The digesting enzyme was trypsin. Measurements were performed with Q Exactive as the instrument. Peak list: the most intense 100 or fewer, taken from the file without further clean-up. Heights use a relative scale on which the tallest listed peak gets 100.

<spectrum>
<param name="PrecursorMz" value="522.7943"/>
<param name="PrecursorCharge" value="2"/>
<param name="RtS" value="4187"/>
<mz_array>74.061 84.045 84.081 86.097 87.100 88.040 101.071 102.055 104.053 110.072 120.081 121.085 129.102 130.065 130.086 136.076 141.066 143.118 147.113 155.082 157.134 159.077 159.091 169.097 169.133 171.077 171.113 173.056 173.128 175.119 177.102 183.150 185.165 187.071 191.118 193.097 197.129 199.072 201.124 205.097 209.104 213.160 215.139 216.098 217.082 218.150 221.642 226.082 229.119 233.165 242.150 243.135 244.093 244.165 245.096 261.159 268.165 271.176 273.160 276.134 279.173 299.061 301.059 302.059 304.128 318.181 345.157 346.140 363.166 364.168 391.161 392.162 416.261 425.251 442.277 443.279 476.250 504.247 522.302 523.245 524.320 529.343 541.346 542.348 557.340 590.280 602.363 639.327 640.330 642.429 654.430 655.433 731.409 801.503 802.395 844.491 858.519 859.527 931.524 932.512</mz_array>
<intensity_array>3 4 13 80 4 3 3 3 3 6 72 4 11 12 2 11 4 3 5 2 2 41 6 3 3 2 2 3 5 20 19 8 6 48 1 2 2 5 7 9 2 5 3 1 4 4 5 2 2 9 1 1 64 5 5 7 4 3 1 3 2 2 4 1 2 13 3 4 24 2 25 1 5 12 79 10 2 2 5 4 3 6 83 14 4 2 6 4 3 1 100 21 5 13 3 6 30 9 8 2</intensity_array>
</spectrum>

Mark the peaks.
175.119 is y_1 +R, 442.277 is y_4 +PAV, 541.346 is y_5 +V, 271.176 is y_5++, 654.430 is y_6 +I, 801.503 is y_7 +F, 858.519 is y_8 +G, 187.071 is b_2 +DA, 244.093 is b_3 +G, 391.161 is b_4 +F, 504.247 is b_5 +I, 425.251 is y_4-NH3, 226.082 is b_3-H2O, 88.040 is a_1, 159.077 is a_2, 216.098 is a_3, 363.166 is a_4, 476.250 is a_5, 143.118 is AV-CO internal, 169.097 is PA internal, 169.133 is VP-CO internal, 171.113 is AV internal, 177.102 is GF-CO internal, 185.165 is IV-CO internal, 197.129 is VP internal, 205.097 is GF internal, 213.160 is IV internal, 233.165 is FI-CO internal, 261.159 is FI internal, 268.165 is VPA internal, 276.134 is AGF internal, 318.181 is GFI internal, 86.097 is imm L/I, 120.081 is imm F, 87.100 is imm L/I isotope, 121.085 is imm F isotope, 245.096 is b_3 isotope, 364.168 is a_4 isotope, 392.162 is b_4 isotope, 443.279 is y_4 isotope, 542.348 is y_5 isotope, 655.433 is y_6 isotope, 859.527 is y_8 isotope

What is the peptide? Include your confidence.
1. DAGFIVPAVR: high, 99%

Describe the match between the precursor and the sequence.
A theoretical m/z of 522.7955 puts the error at -2.2 ppm.

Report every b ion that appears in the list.
b2, b3, b4 and b5.